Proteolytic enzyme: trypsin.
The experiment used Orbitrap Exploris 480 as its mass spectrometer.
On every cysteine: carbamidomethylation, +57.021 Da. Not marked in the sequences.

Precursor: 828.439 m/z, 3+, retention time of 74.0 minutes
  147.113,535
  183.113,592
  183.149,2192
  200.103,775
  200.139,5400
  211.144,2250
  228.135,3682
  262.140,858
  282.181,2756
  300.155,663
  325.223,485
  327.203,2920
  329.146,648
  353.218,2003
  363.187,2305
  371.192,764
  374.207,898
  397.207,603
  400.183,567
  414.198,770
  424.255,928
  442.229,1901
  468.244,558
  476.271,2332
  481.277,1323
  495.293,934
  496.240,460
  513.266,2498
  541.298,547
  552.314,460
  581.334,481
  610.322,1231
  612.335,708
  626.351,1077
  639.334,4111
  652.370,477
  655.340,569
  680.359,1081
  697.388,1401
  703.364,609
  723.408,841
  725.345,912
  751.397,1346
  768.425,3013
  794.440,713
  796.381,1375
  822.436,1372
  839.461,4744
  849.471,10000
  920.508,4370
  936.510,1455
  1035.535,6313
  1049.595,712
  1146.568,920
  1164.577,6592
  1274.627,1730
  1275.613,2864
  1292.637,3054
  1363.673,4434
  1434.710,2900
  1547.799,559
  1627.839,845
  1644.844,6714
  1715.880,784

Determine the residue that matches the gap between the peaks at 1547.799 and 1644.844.
Subtraction gives 97.045, which matches the residue mass of proline (P) (97.053).

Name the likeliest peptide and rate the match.
* NLVDALAAAPLAAQEDAPIYLTDK (near certain, 99%)

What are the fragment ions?
147.11 y1 | 183.15 internal PL-CO | 200.10 internal AQ | 200.14 a2 | 211.14 internal PL | 228.14 b2 | 262.14 y2 | 282.18 internal APL | 300.16 internal DAL | 327.20 b3 | 329.15 internal AQE | 353.22 internal AAPL | 363.19 y3 | 371.19 internal DALA | 374.21 internal PIY | 397.21 internal DAPI | 400.18 internal AAQE | 442.23 b4 | 476.27 y4 | 481.28 internal PLAAQ | 496.24 b5-NH3 | 513.27 b5 | 610.32 internal PLAAQE | 626.35 b6 | 639.33 y5 | 680.36 b7-NH3 | 697.39 b7 | 703.36 internal PIYLTD | 751.40 b8-NH3 | 768.43 b8 | 822.44 prec-H2O³⁺ | 839.46 b9 | 849.47 y7 | 920.51 y8 | 936.51 b10 | 1035.54 y9 | 1049.60 b11 | 1146.57 y10-H2O | 1164.58 y10 | 1274.63 y11-H2O | 1275.61 y11-NH3 | 1292.64 y11 | 1363.67 y12 | 1434.71 y13 | 1547.80 y14 | 1644.84 y15 | 1715.88 y16

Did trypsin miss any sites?
None present.